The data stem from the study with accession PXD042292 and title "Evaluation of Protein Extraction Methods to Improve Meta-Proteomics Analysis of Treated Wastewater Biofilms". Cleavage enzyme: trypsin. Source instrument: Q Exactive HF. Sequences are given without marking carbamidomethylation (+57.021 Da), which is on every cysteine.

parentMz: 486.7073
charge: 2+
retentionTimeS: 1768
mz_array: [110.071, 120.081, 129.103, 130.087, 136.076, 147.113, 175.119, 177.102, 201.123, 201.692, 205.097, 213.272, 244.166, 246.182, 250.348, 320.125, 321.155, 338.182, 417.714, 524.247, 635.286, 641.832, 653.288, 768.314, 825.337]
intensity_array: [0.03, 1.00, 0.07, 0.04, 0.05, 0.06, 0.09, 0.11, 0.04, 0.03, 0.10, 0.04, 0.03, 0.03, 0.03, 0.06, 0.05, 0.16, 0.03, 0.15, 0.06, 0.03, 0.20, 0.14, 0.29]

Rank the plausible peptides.
#1 FGDEGEYR [99%]

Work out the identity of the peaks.
120.08 → immonium F
136.08 → immonium Y
175.12 → y(1)+
177.10 → a(2)+
205.10 → b(2)+
320.13 → b(3)+
321.16 → y(2)-NH3+
338.18 → y(2)+
524.25 → y(4)+
653.29 → y(5)+
768.31 → y(6)+
825.34 → y(7)+

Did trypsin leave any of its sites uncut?
Missed sites: 0.

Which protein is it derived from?
Trehalose-6-phosphate hydrolase (treC, P28904, Escherichia coli), residues 333 to 340.